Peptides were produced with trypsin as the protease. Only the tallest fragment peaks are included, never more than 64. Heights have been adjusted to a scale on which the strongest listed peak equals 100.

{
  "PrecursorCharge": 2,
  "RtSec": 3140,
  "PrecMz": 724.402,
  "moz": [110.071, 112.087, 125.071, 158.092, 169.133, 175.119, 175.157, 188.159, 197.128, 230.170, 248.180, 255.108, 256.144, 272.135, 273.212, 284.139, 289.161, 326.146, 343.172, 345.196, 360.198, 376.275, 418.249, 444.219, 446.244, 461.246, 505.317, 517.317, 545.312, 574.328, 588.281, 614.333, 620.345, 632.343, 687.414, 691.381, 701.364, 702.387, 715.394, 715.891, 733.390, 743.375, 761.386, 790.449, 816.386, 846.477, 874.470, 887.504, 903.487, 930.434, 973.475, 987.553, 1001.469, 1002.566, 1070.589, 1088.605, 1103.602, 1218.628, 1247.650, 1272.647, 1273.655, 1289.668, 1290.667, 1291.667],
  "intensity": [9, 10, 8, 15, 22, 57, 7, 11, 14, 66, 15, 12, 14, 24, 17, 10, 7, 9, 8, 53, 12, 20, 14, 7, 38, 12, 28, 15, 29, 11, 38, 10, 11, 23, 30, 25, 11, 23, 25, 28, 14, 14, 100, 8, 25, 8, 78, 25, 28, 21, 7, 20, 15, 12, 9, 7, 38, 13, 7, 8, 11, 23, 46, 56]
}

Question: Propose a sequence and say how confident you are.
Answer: [+229.1629]-DTVSELLTANR (secure)

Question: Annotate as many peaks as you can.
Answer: immonium R-NH3 at 112.087 | y1-NH3 at 158.092 | y1 at 175.119 | cleaved tag at 230.170 | y2-NH3 at 272.135 | y2 at 289.161 | y3-NH3 at 343.172 | b1 at 345.196 | y3 at 360.198 | a2 at 418.249 | y4-NH3 at 444.219 | b2 at 446.244 | y4 at 461.246 | a3 at 517.317 | b3 at 545.312 | y5 at 574.328 | b4-H2O at 614.333 | b4 at 632.343 | y6 at 687.414 | precursor-H2O 2+ at 715.394 | precursor-NH3 2+ at 715.891 | a5 at 733.390 | b5-H2O at 743.375 | b5 at 761.386 | a6 at 846.477 | b6 at 874.470 | y8 at 903.487 | b7 at 987.553 | b8-H2O at 1070.589 | b8 at 1088.605 | y10 at 1103.602

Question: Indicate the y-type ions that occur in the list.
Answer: y1, y2, y3, y4, y5, y6, y8 and y10.

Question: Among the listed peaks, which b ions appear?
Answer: b1, b2, b3, b4, b5, b6, b7 and b8.

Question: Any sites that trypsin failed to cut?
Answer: Zero missed sites.

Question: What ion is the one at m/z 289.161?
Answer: The m/z 289.161 peak is y2, meaning the last 2 residues (NR), charge 1+.